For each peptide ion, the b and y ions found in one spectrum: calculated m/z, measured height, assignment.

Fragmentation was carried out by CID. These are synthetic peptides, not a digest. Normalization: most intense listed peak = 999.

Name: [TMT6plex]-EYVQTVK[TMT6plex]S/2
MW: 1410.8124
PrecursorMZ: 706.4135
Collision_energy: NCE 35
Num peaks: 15
332.216 10 y4++
359.213 200 b1
445.779 10 y6++
463.308 220 y2
522.276 260 b2
562.376 120 y3
621.345 270 b3
653.892 999 b7++
663.424 270 y4
749.403 160 b4
791.482 220 y5
850.451 120 b5
890.551 210 y6
949.519 140 b6
1053.614 260 y7

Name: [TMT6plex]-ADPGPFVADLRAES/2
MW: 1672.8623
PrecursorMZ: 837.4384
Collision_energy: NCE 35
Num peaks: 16
301.207 160 b1
416.234 529 b2
570.308 30 b4
575.315 40 y5
581.299 10 y11++
687.338 130 y13++
690.342 999 y6
720.396 10 b12++
761.379 50 y7
814.430 40 b6
913.498 30 b7
984.535 789 b8
1104.568 20 y10
1161.590 10 y11
1258.643 859 y12
1373.670 470 y13

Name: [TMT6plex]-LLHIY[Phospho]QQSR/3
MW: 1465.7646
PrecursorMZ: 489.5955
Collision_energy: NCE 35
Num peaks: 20
175.119 270 y1
262.151 70 y2
297.202 470 b3++
343.254 100 b1
353.744 120 b4++
390.210 90 y3
437.695 839 y6++
456.338 629 b2
475.259 400 b5++
506.224 110 y7++
518.268 300 y4
539.288 100 b6++
562.766 30 y8++
593.397 999 b3
603.318 90 b7++
646.834 50 b8++
706.481 30 b4
761.298 649 y5
874.382 160 y6
949.511 10 b5

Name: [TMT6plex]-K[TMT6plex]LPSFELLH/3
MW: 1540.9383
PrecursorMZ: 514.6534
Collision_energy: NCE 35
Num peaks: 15
156.077 120 y1
269.161 20 y2
294.218 20 b1++
350.760 40 b2++
382.245 30 y3
399.286 10 b3++
421.724 20 y7++
442.802 40 b4++
478.266 80 y8++
580.858 210 b6++
587.428 20 b1
637.400 599 b7++
658.356 10 y5
693.942 999 b8++
842.441 20 y7

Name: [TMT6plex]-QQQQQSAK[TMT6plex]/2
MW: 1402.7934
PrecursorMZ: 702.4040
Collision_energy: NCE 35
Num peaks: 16
358.229 280 b1
376.276 746 y1
395.735 40 y5++
447.313 360 y2
459.764 53 y6++
486.287 413 b2
534.345 626 y3
614.346 493 b3
662.403 999 y4
742.405 226 b4
790.462 426 y5
870.463 400 b5
918.521 320 y6
957.495 320 b6
1028.532 426 b7
1046.579 586 y7

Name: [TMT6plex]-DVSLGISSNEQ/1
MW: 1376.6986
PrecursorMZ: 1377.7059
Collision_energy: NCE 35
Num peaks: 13
444.266 150 b2
531.298 300 b3
644.382 370 b4
701.403 829 b5
734.332 20 y7
814.487 859 b6
847.416 30 y8
901.519 380 b7
934.448 30 y9
988.551 120 b8
1033.516 40 y10
1102.594 420 b9
1231.637 999 b10

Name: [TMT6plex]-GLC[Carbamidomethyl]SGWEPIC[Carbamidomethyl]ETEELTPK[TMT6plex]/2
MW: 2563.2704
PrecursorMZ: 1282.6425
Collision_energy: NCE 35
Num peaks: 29
376.276 50 y1
400.276 30 b2
473.328 609 y2
560.306 60 b3
574.376 140 y3
647.338 60 b4
687.460 90 y4
704.360 100 b5
816.503 80 y5
890.439 270 b6
945.545 50 y6
1002.993 20 y15++
1019.482 999 b7
1046.593 120 y7
1116.535 50 b8
1175.636 50 y8
1229.619 230 b9
1335.666 130 y9
1389.649 60 b10
1448.750 10 y10
1518.692 130 b11
1545.803 549 y11
1619.740 50 b12
1674.846 100 y12
1748.782 110 b13
1860.925 40 y13
1877.825 150 b14
1917.947 40 y14
1990.909 190 b15

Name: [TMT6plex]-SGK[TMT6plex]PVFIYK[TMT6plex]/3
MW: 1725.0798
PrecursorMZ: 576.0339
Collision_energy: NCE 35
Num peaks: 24
188.642 20 y1++
317.202 50 b1
366.244 410 b3++
374.224 30 b2
376.276 200 y1
414.771 40 b4++
449.784 20 y5++
464.305 500 b5++
498.310 10 y6++
537.839 999 b6++
539.339 619 y2
594.381 310 b7++
652.423 310 y3
675.913 200 b8++
676.939 80 y7++
705.450 200 y8++
731.482 90 b3
799.492 380 y4
898.560 30 y5
927.603 30 b5
995.613 300 y6
1074.671 30 b6
1187.755 30 b7
1350.819 10 b8